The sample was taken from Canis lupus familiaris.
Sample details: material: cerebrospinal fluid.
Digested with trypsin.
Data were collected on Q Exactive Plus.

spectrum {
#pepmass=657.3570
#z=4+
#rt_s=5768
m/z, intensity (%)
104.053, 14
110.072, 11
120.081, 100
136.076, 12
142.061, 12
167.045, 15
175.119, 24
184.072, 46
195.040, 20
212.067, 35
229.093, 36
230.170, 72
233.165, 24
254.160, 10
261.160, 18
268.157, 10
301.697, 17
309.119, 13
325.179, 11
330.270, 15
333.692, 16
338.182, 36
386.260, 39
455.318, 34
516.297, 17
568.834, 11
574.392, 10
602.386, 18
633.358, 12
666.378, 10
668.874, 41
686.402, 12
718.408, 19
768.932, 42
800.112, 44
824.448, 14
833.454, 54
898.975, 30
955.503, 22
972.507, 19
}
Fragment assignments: 104.053 = imm M | 120.081 = imm F | 136.076 = imm Y | 175.119 = y1 | 212.067 = b2-NH3 | 229.093 = b2 | 230.170 = tag ion | 309.119 = b3-NH3 | 333.692 = b4-NH3++ | 338.182 = y2 | 455.318 = internal-PK(+229.16) | 568.834 = y7++ | 602.386 = internal-PK(+229.16)F | 633.358 = y8++ | 666.378 = b4-NH3 | 668.874 = y9++ | 718.408 = y10++ | 768.932 = y11++ | 800.112 = y16+++ | 824.448 = y12-H2O++ | 833.454 = y12++ | 898.975 = y13++ | 972.507 = y14++
Peptide candidates:
#1 NNPK(+229.16)FMETVAEK(+229.16)ALQEYR: 0.99
PTMs: a TMT 6/10/11-plex tag on K4 and a TMT 6/10/11-plex tag on K12 | Molecular formula: C111[13C]8H190N28[15N]2O34S | Monoisotopic mass: 2625.3991 Da | Mass error: -0.1 ppm | Share of listed intensity explained: 70%